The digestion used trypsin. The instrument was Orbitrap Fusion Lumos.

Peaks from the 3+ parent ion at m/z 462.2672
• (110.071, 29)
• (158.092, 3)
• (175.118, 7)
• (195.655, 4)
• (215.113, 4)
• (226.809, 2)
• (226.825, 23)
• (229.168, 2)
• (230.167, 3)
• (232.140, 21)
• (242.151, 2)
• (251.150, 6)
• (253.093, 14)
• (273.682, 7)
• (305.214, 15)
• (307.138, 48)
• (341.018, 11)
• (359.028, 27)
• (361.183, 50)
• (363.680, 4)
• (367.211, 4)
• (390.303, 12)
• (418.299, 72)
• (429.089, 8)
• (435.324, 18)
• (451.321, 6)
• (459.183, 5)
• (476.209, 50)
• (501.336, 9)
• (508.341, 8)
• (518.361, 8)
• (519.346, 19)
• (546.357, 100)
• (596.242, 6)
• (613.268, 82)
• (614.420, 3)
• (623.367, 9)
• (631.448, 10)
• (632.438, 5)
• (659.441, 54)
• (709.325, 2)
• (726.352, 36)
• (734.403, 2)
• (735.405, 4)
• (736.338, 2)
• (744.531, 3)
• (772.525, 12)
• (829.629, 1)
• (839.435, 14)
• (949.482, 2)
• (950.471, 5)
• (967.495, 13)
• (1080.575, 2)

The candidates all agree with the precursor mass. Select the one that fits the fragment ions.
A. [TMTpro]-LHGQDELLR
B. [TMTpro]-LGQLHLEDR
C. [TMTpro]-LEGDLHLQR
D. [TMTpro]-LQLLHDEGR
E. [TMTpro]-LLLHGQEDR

Answer: D

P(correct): 99%
Peaks accounted for: 546.357 -> b2; 613.268 -> y5; 418.299 -> b1; 659.441 -> b3; 361.183 -> y3; 476.209 -> y4; 307.138 -> y5++; 726.352 -> y6; 110.071 -> imm(H); 232.140 -> y2; 305.214 -> intact tag; 253.093 -> internal HD; 839.435 -> y7; 967.495 -> y8; 772.525 -> b4; 390.303 -> a1; 631.448 -> a3; 518.361 -> a2; 175.118 -> y1; 596.242 -> y5-NH3; 251.150 -> internal LH; 950.471 -> y8-NH3; 459.183 -> y4-NH3; 363.680 -> y6++; 215.113 -> y2-NH3; 158.092 -> y1-NH3; 744.531 -> a4; 709.325 -> y6-NH3; 949.482 -> y8-H2O; 242.151 -> internal QL